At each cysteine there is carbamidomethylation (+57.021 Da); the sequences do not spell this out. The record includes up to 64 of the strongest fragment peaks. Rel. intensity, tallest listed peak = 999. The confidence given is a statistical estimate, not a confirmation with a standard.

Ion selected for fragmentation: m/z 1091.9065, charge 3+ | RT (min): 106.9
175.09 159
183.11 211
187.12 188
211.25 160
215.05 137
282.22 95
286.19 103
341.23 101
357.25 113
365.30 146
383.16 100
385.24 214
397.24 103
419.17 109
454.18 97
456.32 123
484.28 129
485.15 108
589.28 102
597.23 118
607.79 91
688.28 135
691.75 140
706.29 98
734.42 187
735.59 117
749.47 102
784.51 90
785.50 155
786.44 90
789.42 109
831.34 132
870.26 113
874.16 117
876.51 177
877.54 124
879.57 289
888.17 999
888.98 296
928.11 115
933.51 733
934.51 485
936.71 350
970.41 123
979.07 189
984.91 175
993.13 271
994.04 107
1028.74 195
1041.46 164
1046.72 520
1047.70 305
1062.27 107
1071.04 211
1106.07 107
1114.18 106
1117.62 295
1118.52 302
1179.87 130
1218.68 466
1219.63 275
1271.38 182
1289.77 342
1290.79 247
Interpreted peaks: [(175.09, "y_1"), (187.12, "a_2"), (215.05, "b_2"), (357.25, "a_4"), (385.24, "b_4"), (419.17, "y_3"), (456.32, "a_5"), (484.28, "b_5"), (589.28, "y_5"), (688.28, "y_6"), (734.42, "b_7"), (789.42, "y_7"), (831.34, "b_8 or b_17^2+"), (876.51, "y_8"), (877.54, "y_8 isotope"), (888.17, "b_18^2+"), (933.51, "y_9"), (934.51, "y_9 isotope"), (936.71, "b_19^2+"), (993.13, "b_20^2+"), (1028.74, "b_21^2+"), (1046.72, "y_10"), (1047.70, "y_10 isotope"), (1117.62, "y_11"), (1218.68, "y_12"), (1219.63, "y_12 isotope"), (1289.77, "y_13"), (1290.79, "y_13 isotope")]
Candidates:
  DVLGVLHPGEHGSTFGGNPLATAIGSTVVAMLR (prob. 99%)
PTMs: none; Calculated mass: 3272.6976 Da; Precursor error: +0.0 ppm; Cleavages seen: 17 of 32; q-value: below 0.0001; Neutral mass: 3272.698 Da; Residues whose order the peaks leave open: D1-V2, L3-G4, L6-H7, P8-N18, V29-A30, M31-L32

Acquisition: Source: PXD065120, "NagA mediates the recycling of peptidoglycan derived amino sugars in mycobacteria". The origin of the sample is Mycolicibacterium smegmatis. Conditions of this sample: material: whole cells; medium: Middlebrook 7H9; time: mid-exponential phase (OD600 0.8); genotype: nagA deletion mutant. The enzyme used for digestion was trypsin. The instrument used was Orbitrap Fusion. Low-resolution MS/MS; allow 0.5 m/z on fragment masses.